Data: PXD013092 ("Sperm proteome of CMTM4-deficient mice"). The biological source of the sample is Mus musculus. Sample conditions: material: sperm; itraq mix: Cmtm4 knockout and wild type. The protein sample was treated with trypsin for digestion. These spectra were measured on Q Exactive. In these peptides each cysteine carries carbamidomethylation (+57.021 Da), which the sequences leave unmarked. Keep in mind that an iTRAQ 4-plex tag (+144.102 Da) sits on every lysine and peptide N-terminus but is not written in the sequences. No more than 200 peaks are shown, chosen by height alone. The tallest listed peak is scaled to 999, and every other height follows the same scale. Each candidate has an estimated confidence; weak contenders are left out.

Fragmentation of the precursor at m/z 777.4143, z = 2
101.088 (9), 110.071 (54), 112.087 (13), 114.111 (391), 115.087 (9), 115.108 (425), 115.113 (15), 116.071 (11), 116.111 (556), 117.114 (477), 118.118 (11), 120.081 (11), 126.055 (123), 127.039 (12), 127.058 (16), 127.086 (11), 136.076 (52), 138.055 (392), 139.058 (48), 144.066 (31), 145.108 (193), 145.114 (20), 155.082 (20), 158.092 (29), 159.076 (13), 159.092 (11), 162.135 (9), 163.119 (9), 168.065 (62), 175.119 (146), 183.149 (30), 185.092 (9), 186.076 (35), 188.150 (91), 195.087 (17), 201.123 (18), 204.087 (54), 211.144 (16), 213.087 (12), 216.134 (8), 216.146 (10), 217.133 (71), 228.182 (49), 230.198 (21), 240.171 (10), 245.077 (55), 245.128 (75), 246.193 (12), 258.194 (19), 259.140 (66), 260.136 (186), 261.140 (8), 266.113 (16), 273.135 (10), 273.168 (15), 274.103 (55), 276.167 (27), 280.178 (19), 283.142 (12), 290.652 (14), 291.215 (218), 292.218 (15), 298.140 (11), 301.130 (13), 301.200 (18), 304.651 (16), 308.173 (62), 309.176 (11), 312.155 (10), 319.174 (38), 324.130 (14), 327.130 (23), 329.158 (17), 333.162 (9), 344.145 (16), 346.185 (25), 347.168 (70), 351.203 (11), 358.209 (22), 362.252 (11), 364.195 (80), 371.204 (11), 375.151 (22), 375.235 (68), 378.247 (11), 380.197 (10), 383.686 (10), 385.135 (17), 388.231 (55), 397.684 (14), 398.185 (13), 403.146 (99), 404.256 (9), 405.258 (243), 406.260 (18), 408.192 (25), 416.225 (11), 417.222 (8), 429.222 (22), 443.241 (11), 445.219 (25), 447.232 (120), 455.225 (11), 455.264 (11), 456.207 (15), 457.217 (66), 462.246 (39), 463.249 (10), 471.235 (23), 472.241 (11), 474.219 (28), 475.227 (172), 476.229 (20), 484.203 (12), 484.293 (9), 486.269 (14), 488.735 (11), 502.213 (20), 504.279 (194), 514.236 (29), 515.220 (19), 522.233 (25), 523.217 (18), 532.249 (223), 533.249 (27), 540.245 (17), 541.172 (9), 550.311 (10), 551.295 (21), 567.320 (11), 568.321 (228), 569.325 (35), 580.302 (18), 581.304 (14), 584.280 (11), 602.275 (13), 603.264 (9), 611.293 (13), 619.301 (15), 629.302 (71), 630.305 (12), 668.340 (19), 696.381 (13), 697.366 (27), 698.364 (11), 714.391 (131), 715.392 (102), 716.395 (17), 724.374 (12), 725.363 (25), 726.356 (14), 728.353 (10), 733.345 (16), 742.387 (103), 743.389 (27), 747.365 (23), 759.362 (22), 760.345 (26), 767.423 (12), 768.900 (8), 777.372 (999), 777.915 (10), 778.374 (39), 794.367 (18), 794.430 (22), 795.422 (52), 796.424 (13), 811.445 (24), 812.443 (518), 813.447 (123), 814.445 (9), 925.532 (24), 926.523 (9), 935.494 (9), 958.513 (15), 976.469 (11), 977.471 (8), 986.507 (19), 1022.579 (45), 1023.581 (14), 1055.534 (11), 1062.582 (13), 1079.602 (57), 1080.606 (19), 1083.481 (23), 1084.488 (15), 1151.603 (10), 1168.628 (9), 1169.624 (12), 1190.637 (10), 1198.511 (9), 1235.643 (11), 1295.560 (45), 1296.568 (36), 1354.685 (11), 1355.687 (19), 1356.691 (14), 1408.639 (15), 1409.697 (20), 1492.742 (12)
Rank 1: DSQGPLPFYNK [confident, 99%]
Elemental formula: C66[13C]6H108N16[15N]2O20
Theoretical neutral mass: 1552.8129 Da
Share of listed intensity explained: 56%
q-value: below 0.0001
Protein match: Mitochondrial dicarboxylate carrier (Slc25a10, Q9QZD8)
Location: 91-101
Order taken from the database: P7-F8
Ion assignments: 114.111 [reporter]; 115.108 [reporter]; 115.113 [reporter]; 116.111 [reporter]; 117.114 [reporter]; 118.118 [reporter iso1]; 120.081 [immonium F]; 127.086 [internal GP-CO]; 136.076 [immonium Y]; 145.108 [intact tag]; 155.082 [internal GP]; 183.149 [internal PL-CO]; 211.144 [internal PL]; 217.133 [internal PF-CO]; 245.128 [internal PF]; 260.136 [b(1)]; 261.140 [b(1) iso1]; 283.142 [internal QGP]; 291.215 [y(1)]; 292.218 [y(1) iso1]; 319.174 [a(2)]; 329.158 [b(2)-H2O]; 347.168 [b(2)]; 388.231 [y(2)-NH3]; 405.258 [y(2)]; 406.260 [y(2) iso1]; 408.192 [internal PFY]; 447.232 [a(3)]; 455.264 [internal PLPF]; 457.217 [b(3)-H2O]; 475.227 [b(3)]; 476.229 [b(3) iso1]; 514.236 [b(4)-H2O]; 515.220 [b(4)-NH3]; 522.233 [internal PFYN]; 532.249 [b(4)]; 533.249 [b(4) iso1]; 550.311 [y(3)-H2O]; 551.295 [y(3)-NH3]; 568.321 [y(3)]; 569.325 [y(3) iso1]; 611.293 [b(5)-H2O]; 629.302 [b(5)]; 630.305 [b(5) iso1]; 714.391 [a(6)]; 715.392 [a(6) iso1]; 716.395 [a(6) iso2]; 724.374 [b(6)-H2O]; 725.363 [b(6)-NH3]; 742.387 [b(6)]; 743.389 [b(6) iso1]; 768.900 [precursor-NH3^2+]; 795.422 [y(5)-NH3]; 796.424 [y(5)-NH3 iso1]; 812.443 [y(5)]; 813.447 [y(5) iso1]; 814.445 [y(5) iso2]; 925.532 [y(6)]; 958.513 [a(8)]; 986.507 [b(8)]; 1022.579 [y(7)]; 1023.581 [y(7) iso1]; 1062.582 [y(8)-NH3]; 1079.602 [y(8)]; 1080.606 [y(8) iso1]; 1190.637 [y(9)-NH3]